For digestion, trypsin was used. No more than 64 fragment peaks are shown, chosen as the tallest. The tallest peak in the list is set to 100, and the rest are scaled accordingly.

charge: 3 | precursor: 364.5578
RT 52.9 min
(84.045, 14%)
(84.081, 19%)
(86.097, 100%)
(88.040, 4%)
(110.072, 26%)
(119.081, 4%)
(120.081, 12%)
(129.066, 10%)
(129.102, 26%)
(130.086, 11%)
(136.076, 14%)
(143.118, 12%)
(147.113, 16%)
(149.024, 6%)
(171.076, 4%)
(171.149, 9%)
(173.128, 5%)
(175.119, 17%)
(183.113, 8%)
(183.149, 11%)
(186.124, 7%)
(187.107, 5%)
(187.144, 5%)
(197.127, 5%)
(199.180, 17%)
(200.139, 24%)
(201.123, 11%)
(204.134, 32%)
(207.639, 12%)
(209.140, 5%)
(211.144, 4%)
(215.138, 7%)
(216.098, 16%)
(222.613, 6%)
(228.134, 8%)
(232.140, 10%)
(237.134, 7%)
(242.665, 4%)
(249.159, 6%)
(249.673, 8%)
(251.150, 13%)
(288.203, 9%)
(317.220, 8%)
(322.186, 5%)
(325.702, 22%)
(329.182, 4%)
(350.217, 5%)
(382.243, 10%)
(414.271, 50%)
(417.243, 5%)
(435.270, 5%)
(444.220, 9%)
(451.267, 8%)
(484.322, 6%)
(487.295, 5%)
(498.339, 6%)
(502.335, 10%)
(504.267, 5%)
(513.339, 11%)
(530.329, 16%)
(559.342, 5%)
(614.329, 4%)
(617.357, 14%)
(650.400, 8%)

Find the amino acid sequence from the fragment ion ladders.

Precursor record: m/z 364.5578 | charge 3+ | neutral mass 1090.652 Da.

y-ion ladder, read starting at the C-terminus, from H2O plus a proton (19.018):
y1 147.113: +128.095 = K
y2 204.134: +57.021 = G
y3 317.220: +113.086 = L/I
y4 414.271: +97.051 = P
y5 513.339: +99.068 = V
y6 650.400: +137.061 = H
From: last y ion; to: whole peptide (MH+); difference: 441.26 = an unread stretch

Reading from the N-terminal end, the b series starts at a proton (1.007):
b2 216.098: +215.091 = a gap that could be N + T, or Q + S
b3 329.182: +113.084 = L/I

Between the cleavages of b 329.182 and y 650.400, by the precursor mass: 113.08 = L/I

Putting the steps together: [215.091 Da]LLHVPLGK. This is not a full sequence. L is written for L/I.

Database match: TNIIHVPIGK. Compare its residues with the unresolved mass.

TN accounts for the 215.091 gap (calc. 215.091).
Whole peptide: calculated 1090.650 Da, measured 1090.652.

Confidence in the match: very strong
Peak assignments: imm(L/I) at 86.097 | y4 at 414.271 | y2 at 204.134 | y1-H2O at 129.102 | imm(H) at 110.072 | internal NI-CO at 200.139 | y6++ at 325.702 | imm(K-NH3) at 84.081 | y1 at 147.113 | b2 at 216.098 | internal IH at 251.150 | y4++ at 207.639 | internal PI-CO at 183.149 | y5 at 513.339 | y1-NH3 at 130.086 | y7++ at 382.243 | internal NI at 228.134 | y6 at 650.400 | y3 at 317.220 | internal HV at 237.134 | y2-H2O at 186.124 | internal HV-CO at 209.140 | internal IHV at 350.217 | internal VP at 197.127 | y2-NH3 at 187.107 | y9-NH3++ at 487.295 | internal PI at 211.144 | b3 at 329.182